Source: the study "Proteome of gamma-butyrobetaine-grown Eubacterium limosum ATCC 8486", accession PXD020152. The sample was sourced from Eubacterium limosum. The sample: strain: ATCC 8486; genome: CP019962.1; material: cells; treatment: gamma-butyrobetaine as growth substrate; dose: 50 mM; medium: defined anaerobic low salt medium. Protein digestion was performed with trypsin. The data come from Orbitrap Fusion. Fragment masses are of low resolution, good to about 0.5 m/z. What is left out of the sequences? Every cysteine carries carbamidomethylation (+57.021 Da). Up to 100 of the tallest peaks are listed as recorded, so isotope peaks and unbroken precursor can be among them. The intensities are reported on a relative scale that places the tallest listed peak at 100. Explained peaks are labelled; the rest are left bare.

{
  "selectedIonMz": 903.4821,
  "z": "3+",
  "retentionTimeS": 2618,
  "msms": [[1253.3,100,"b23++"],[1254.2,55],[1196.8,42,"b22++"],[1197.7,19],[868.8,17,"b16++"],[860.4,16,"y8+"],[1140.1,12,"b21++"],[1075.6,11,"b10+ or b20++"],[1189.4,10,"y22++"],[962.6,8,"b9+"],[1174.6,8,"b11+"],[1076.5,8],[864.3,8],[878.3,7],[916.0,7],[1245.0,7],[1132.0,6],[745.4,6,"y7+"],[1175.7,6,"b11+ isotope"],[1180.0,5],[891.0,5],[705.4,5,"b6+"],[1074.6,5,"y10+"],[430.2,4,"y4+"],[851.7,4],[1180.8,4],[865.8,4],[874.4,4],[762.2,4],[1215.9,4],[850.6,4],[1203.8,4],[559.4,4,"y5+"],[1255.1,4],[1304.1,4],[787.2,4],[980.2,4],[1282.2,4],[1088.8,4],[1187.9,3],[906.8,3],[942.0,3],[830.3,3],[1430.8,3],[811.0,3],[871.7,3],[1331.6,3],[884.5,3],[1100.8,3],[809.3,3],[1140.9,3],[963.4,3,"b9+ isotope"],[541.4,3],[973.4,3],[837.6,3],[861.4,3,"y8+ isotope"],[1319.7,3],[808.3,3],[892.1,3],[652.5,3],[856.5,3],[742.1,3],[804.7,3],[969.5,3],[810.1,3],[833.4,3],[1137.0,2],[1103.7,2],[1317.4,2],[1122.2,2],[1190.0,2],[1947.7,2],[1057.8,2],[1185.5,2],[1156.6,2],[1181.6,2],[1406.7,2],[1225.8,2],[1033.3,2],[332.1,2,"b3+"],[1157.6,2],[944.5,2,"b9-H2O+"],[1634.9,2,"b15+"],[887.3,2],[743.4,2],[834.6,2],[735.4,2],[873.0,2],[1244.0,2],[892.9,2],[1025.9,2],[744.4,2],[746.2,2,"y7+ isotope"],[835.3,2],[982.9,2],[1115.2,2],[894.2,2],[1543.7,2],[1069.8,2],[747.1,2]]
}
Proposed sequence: LFAPLYGSIIVETTETLDDAELIGK
Match confidence: very high
PTMs: none; Chemical formula: C124H198N26O41; Precursor error: +1.4 ppm; Explained intensity: 46%; Precursor neutral mass: 2707.424 Da